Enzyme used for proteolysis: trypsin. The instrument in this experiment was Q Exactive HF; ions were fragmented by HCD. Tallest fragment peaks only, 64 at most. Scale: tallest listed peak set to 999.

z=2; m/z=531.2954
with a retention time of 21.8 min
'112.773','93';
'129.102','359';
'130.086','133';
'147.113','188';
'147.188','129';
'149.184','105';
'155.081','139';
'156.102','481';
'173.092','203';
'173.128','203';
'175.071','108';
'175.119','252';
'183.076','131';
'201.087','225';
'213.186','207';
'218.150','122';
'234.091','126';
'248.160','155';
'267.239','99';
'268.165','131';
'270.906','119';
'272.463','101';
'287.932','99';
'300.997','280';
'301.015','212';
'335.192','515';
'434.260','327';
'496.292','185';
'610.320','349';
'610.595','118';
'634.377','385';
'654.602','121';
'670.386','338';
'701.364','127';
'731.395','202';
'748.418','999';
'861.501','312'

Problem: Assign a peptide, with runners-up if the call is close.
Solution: EAINK(+72.02)VSTK
Confidence: good, 90%
Also possible: none close

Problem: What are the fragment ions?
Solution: 147.113 [y1] | 248.160 [y2] | 335.192 [y3] | 434.260 [y4] | 634.377 [y5] | 748.418 [y6] | 861.501 [y7] | 201.087 [b2] | 129.102 [y1-H2O] | 130.086 [y1-NH3] | 731.395 [y6-NH3] | 183.076 [b2-H2O] | 610.320 [b5-H2O] | 173.092 [a2]

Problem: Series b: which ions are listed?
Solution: b2.

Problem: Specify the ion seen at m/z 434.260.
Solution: The peak at m/z 434.260 is the ion y4, which here means the last 4 residues (VSTK), charge 1+.

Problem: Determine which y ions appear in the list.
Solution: y1, y2, y3, y4, y5, y6 and y7.